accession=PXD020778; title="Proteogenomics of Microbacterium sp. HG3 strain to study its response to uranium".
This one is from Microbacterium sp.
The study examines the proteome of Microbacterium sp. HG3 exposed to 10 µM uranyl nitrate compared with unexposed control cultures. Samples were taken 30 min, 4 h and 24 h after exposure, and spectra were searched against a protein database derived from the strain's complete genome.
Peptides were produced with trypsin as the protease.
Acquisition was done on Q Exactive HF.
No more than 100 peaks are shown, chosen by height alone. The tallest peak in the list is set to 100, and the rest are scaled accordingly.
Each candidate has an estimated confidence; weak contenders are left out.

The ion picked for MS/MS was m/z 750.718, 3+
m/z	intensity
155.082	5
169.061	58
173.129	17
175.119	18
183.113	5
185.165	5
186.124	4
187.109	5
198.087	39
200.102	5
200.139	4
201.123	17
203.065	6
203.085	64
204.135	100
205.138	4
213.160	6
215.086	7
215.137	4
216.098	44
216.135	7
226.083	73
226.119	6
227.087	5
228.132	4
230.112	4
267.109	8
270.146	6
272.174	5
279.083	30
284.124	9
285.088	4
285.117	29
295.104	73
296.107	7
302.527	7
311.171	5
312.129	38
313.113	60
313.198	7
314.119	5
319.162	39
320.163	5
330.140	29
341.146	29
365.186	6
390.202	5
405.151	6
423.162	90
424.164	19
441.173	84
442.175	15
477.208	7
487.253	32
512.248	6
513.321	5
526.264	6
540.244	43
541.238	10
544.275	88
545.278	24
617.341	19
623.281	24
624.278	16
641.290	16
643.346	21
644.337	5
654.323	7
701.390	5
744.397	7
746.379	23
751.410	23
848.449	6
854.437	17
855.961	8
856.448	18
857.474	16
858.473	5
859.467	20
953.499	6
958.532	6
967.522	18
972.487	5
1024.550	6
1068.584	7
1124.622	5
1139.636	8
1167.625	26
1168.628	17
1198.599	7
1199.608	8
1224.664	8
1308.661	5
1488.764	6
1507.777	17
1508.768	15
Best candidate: AN(-nh3)GSQVTVGVRPEDITVGPADGK [70%]
Neutral mass: 2249.132 Da
Fragment annotation: 204.135: y(2) | 319.162: y(3) | 390.202: y(4) | 487.253: y(5) | 544.275: y(6) | 643.346: y(7) | 744.397: y(8) | 857.474: y(9) | 1198.599: y(12) | 855.961: y(17)++ | 169.061: b(2) | 226.083: b(3) | 313.113: b(4) | 441.173: b(5) | 540.244: b(6) | 641.290: b(7) | 186.124: y(2)-H2O | 187.109: y(2)-NH3 | 526.264: y(6)-H2O | 295.104: b(4)-H2O | 423.162: b(5)-H2O | 623.281: b(7)-H2O | 1488.764: b(15)-H2O | 198.087: a(3) | 512.248: a(6) | 155.082: internal GP | 173.129: internal VT-CO | 183.113: internal VT-H2O | 201.123: internal VT | 216.098: internal SQ | 226.119: internal GPA | 284.124: internal PAD | 313.198: internal GVR | 341.146: internal GPAD | 205.138: y(2) 13C | 227.087: b(3) 13C | 296.107: b(4)-H2O 13C | 314.119: b(4) 13C | 320.163: y(3) 13C | 424.164: b(5)-H2O 13C | 442.175: b(5) 13C | 545.278: y(6) 13C | 858.473: y(9) 13C | 1199.608: y(12) 13C